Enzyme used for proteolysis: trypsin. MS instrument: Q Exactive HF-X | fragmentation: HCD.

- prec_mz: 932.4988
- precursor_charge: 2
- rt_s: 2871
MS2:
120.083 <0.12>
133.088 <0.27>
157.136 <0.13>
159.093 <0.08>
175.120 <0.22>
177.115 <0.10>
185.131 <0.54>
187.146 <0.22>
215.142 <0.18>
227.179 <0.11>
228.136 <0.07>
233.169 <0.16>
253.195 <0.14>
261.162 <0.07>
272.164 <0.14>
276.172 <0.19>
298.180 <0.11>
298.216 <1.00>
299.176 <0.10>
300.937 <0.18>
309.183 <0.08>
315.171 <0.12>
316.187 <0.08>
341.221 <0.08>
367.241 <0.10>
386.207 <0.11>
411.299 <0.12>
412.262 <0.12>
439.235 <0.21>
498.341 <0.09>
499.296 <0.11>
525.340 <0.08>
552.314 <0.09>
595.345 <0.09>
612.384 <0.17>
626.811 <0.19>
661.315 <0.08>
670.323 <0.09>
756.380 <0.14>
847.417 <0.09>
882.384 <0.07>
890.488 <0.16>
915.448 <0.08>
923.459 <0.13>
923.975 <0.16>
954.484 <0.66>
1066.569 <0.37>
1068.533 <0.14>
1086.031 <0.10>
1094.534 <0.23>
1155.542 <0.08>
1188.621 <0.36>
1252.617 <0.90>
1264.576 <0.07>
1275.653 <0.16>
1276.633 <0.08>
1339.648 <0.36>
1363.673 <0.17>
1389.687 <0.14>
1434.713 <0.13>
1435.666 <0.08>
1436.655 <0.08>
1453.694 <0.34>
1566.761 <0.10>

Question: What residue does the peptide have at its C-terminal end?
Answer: Arginine, written R.

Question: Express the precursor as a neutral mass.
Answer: First m/z − 1.00728, then × 2: 1862.983 Da.

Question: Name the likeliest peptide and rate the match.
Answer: ALILNSPSNPTGM(+15.99)IYTR, very strong, 99%

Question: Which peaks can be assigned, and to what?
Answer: {"b3": 298.216, "y11": 1252.617, "y8": 954.484, "b2": 185.131, "y12": 1339.648, "y11-CH4SO": 1188.621, "y13": 1453.694, "y1": 175.120, "y3": 439.235, "y2": 276.172, "y11++": 626.811, "b6": 612.384, "prec-NH3++": 923.975, "y8-CH4SO": 890.488, "y12-CH4SO": 1275.653, "y6": 756.380, "y9": 1068.533, "y13-CH4SO": 1389.687, "a2": 157.136, "b4": 411.299, "internal LNS": 315.171, "internal LI": 227.179, "y14": 1566.761, "y12++": 670.323, "b6-NH3": 595.345, "y4": 552.314, "y10": 1155.542, "y13-NH3": 1436.655, "internal ILN": 341.221, "y13-H2O": 1435.666, "b5": 525.340, "y12-H2O++": 661.315, "internal LN": 228.136}